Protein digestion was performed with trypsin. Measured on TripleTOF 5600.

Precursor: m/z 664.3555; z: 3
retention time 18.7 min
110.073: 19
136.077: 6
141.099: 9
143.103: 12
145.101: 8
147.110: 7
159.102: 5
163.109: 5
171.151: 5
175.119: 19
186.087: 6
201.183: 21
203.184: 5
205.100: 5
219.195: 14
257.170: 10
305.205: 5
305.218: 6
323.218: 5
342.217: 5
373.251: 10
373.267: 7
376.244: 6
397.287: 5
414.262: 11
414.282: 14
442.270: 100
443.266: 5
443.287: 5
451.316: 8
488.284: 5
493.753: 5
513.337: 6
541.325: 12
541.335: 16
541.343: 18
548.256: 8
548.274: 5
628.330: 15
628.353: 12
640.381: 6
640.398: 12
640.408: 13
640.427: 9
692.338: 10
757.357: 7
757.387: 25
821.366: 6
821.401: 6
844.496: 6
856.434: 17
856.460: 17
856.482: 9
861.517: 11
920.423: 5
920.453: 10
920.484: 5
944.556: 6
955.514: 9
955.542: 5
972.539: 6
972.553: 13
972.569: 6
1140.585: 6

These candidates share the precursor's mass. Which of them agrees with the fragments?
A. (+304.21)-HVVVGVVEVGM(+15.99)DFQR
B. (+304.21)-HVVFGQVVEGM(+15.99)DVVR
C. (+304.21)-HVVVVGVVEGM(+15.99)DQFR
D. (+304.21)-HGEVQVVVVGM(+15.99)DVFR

Best fit: B
Matched b and y fragment ions: 5 for A, 11 for B, 5 for C and 3 for D.

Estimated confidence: confident
What each peak is:
110.07 → imm H
175.12 → y(1)
373.25 → y(3)
414.28 → a(1)
442.27 → b(1)
488.28 → y(4)
513.34 → a(2)
541.34 → b(2)
640.41 → b(3)
692.34 → y(6)
757.39 → y(7)-CH4SO
821.37 → y(7)
844.50 → b(5)
920.45 → y(8)
944.56 → a(6)
955.51 → y(9)-CH4SO
955.54 → b(6)-NH3
972.55 → b(6)